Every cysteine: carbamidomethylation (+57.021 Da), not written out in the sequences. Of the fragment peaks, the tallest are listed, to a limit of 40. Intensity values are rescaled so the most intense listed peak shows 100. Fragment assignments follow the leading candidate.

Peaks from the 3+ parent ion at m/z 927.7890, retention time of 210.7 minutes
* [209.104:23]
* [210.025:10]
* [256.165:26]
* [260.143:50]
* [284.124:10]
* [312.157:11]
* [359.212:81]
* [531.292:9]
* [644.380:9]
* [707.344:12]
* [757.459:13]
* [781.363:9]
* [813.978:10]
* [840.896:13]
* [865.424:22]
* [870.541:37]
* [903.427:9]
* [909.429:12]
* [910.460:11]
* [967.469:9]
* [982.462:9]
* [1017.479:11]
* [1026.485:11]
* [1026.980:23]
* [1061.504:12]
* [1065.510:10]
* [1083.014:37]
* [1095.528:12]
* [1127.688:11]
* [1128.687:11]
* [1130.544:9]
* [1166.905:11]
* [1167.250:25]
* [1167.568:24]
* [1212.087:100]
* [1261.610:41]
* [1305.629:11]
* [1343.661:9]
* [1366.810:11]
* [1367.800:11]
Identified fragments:
| m/z | ion |
|---|---|
| 865.424 | y(7) |
| 1095.528 | y(9) |
| 1212.087 | y(20)(2+) |
| 1261.610 | y(21)(2+) |
| 260.143 | b(2) |
| 359.212 | b(3) |
| 909.429 | b(15)(2+) |
| 1305.629 | b(11)-17 |
| 1065.510 | b(18)-17(2+) |
| 312.157 | int. VPD |
Candidate: MKVPDVLFYDNVQHMVVMEDMLK
Probability correct: 60%

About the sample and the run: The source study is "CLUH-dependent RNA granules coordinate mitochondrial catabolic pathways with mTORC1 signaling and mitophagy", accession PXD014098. Organism of origin: Mus musculus. The sample: material: primary hepatocytes; genotype: liver-specific Cluh knockout. Proteolysis was carried out with trypsin. Run on Q Exactive, fragmented with HCD.